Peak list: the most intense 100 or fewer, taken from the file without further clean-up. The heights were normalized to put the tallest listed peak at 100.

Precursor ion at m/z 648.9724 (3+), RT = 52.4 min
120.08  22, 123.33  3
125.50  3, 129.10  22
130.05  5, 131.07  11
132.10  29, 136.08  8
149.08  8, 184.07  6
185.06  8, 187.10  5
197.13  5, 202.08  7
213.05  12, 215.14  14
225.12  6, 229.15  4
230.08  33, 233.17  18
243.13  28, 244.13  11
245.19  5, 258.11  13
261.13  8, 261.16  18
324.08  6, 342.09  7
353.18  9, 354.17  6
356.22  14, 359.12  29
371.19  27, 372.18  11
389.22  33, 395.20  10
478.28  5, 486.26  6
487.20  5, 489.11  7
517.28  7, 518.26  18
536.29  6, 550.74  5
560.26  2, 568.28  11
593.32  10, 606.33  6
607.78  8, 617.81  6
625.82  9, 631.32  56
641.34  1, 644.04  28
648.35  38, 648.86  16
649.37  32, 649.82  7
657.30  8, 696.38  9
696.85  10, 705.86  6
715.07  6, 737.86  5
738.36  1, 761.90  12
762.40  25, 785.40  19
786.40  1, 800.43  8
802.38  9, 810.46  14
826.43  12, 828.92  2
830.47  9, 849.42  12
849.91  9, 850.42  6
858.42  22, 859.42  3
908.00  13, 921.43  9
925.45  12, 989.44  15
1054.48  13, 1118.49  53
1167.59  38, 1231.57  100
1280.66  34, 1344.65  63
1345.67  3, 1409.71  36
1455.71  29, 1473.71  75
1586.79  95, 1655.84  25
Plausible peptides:
#1 NDELEIIEGM(+15.99)KFDRGY (confidence 0.99)
Modifications: oxidation on M10; Chemical formula: C84H129N21O30S; Theoretical neutral mass: 1943.8935 Da; Protein: 60 kDa heat shock protein, mitochondrial (HSPD1, P10809); Location: 208-223; Order not fixed by the main ion series: N1-D2, G9-M10, F12-D13, R14-Y16
Fragment ions: 120.08: imm F | 136.08: imm Y | 202.08: a2 | 213.05: b2-NH3 | 215.14: int. EL-CO | 225.12: int. EL-H2O | 230.08: b2 | 243.13: int. EL | 342.09: b3-NH3 | 354.17: int. ELE-H2O | 356.22: int. LEI | 359.12: b3 | 372.18: int. ELE | 395.20: y3 | 487.20: int. DELE | 550.74: y9-H2O++ | 607.78: y10-NH3++ | 657.30: y5 | 785.40: y6 | 786.40: y6 isotope | 849.42: y14-H2O++ | 849.91: y14-NH3++ | 858.42: y14++ | 925.45: y8-CH4SO | 989.44: y8 | 1118.49: y9 | 1231.57: y10 | 1280.66: y11-CH4SO | 1344.65: y11 | 1409.71: y12-CH4SO | 1455.71: y12-H2O | 1473.71: y12 | 1586.79: y13

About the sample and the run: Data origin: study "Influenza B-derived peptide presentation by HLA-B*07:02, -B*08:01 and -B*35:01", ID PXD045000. Species of origin: Homo sapiens. Recorded for this sample: strain: C1R.B*07:02; material: B-lymphoblastoid cells; genotype: transfected with HLA-B*07:02; treatment: uninfected; extract: HLA class I peptides immunopurified with W6/32 antibody; fraction: pool 8. Take into account that no protease digestion was applied to these peptides. The instrument used was Q Exactive.